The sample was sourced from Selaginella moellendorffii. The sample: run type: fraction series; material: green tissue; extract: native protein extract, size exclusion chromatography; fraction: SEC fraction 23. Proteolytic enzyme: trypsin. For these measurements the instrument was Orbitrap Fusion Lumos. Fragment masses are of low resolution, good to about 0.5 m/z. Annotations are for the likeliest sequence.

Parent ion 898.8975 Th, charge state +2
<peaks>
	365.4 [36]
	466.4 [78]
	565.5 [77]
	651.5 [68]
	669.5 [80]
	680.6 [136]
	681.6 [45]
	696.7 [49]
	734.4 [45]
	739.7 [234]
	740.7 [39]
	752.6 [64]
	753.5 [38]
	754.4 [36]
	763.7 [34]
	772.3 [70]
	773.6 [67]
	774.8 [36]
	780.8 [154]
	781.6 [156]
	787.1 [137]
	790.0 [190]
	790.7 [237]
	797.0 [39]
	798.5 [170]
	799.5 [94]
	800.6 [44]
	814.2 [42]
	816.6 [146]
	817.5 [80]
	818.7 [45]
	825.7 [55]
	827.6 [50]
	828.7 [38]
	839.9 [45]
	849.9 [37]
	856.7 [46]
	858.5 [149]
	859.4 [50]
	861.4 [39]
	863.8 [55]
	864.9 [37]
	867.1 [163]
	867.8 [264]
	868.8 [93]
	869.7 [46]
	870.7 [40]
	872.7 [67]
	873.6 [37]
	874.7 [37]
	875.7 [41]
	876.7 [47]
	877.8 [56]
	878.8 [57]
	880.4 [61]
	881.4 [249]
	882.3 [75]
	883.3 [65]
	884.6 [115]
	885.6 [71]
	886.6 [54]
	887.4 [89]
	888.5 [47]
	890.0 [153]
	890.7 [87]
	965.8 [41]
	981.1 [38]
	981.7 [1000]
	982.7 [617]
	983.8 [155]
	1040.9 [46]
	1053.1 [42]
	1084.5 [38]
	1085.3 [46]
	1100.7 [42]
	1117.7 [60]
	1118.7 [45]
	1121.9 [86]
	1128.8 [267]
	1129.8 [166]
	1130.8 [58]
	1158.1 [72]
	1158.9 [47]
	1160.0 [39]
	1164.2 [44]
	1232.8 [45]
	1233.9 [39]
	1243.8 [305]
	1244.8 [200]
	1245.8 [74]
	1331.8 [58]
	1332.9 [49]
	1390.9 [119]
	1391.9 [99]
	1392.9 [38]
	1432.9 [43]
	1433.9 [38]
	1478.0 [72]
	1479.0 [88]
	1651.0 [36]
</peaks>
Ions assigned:
981.7  y9+
982.7  y9+ 13C
1243.8  y11+
1128.8  y10+
867.8  y8-NH3+
739.7  y13++
1244.8  y11+ 13C
790.0  y14++
798.5  b7-H2O+
1129.8  y10+ 13C
890.0  p-H2O++
816.6  b7+
680.6  y6+
1390.9  y12+
884.6  y8+
1391.9  y12+ 13C
799.5  b7-H2O+ 13C
868.8  y8-NH3+ 13C
669.5  b6+
817.5  b7+ 13C
466.4  y4+
565.5  y5+
1478.0  y13+
885.6  y8+ 13C
651.5  b6-H2O+
1117.7  b10+
1331.8  b12+
827.6  y7+
1332.9  b12+ 13C
681.6  y6+ 13C
1118.7  b10+ 13C
1232.8  b11+
1432.9  b13+
1233.9  b11+ 13C
1433.9  b13+ 13C
365.4  y3+
1651.0  b15+
Likeliest peptide: FATSFDM[+15.9949]PGFDVTSMK
Confidence: 0.99
Not ruled out: -
Modified residues: oxidation on M7
Elemental formula: C80H117N17O26S2
Calculated monoisotopic mass: 1795.7797 Da
Precursor error: +0.4 ppm
Matched intensity: 56%
Bonds covered: 13 of 15
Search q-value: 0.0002
Protein: Serine hydroxymethyltransferase (SELMODRAFT_270660, D8RA85)
Location: 453-468
Observed mass: 1795.780 Da
Residues the ladder does not order: F1-A2, S14-M15